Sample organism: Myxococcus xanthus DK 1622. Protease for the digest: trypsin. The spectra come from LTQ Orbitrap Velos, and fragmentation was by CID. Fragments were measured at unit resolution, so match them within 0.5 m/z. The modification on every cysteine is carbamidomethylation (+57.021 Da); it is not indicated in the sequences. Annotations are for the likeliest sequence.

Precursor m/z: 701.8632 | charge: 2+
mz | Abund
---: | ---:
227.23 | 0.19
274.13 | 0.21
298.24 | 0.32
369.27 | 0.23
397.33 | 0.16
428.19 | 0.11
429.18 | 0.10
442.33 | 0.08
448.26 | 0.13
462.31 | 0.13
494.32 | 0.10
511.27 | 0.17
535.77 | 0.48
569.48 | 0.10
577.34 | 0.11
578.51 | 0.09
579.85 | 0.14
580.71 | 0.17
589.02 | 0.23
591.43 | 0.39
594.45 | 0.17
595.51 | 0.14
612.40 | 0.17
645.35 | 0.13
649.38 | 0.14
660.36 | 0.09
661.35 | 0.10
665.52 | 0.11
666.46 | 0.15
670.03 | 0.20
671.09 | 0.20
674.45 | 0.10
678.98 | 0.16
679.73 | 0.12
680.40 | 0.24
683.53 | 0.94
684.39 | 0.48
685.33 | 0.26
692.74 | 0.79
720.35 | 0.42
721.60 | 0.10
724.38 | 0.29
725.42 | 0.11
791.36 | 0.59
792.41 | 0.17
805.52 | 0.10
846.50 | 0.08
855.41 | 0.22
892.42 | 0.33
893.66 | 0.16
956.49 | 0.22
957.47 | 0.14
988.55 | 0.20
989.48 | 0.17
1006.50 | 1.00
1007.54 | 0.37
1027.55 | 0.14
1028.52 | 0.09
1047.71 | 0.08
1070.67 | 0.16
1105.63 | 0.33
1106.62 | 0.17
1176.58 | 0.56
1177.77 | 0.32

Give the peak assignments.
227.23 b2
298.24 b3
369.27 a4
397.33 b4
462.31 y4
494.32 b5-17
511.27 b5
589.02 y11^2
591.43 y5
594.45 b6-18
612.40 b6
645.35 y12^2
665.52 b7-18
666.46 b7-17
683.53 b7
684.39 b7 M+1
692.74 parent-18^2
720.35 y6
791.36 y7
792.41 y7 M+1
892.42 y8
1006.50 y9
1007.54 y9 M+1
1070.67 b10
1105.63 y10
1106.62 y10 M+1
1176.58 y11
1177.77 y11 M+1

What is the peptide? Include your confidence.
LLAVNTAEEEASR
Probability: 0.99
Lower-ranked matches: n/a

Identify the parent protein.
Phasin family protein (MXAN_3080, Q1D7U0), residues 26 to 38.

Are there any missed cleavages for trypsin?
Count: 0.

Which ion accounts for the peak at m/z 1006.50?
m/z 1006.50 is assigned as y9, that is, the last 9 residues (NTAEEEASR), charge 1+.